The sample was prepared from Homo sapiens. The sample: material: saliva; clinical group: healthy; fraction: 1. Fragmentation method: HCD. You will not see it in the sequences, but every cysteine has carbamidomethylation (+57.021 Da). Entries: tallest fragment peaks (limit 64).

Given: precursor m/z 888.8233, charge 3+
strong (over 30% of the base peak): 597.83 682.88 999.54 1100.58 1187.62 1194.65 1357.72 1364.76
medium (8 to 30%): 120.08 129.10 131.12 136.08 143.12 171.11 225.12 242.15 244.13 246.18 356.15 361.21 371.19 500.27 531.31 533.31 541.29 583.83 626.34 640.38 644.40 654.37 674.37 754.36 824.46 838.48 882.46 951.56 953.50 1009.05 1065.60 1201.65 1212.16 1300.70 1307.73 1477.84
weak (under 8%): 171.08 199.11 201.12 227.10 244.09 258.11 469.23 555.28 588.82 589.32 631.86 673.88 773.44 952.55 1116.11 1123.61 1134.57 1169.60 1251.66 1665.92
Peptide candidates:
  IQELRPTLNELGISTPEELGLDKV (99%)
Mods: none | Formula: C117H198N30O40 | Explained intensity: 81% | Bond coverage: 17 of 23 | Taxon: Homo sapiens
Interpreted peaks:
246.18	y2
361.21	y3
531.31	y5
644.40	y6
773.44	y7
999.54	y9
500.27	y9^2
1100.58	y10
1187.62	y11
1300.70	y12
1357.72	y13
1212.16	y22^2
242.15	b2
371.19	b3
640.38	b5
838.48	b7
951.56	b8
1065.60	b9
533.31	b9^2
1194.65	b10
597.83	b10^2
1307.73	b11
654.37	b11^2
1364.76	b12
682.88	b12^2
1477.84	b13
1665.92	b15
1169.60	y11-18
225.12	b2-17
588.82	b10-18^2
589.32	b10-17^2
673.88	b12-18^2
674.37	b12-17^2
824.46	b15-18^2
143.12	int. LG-28
171.11	int. LG
199.11	int. PT
201.12	int. IS
227.10	int. PE
244.09	int. NE
244.13	int. DK
258.11	int. QE
356.15	int. PEE
469.23	int. PEEL
555.28	int. PTLNE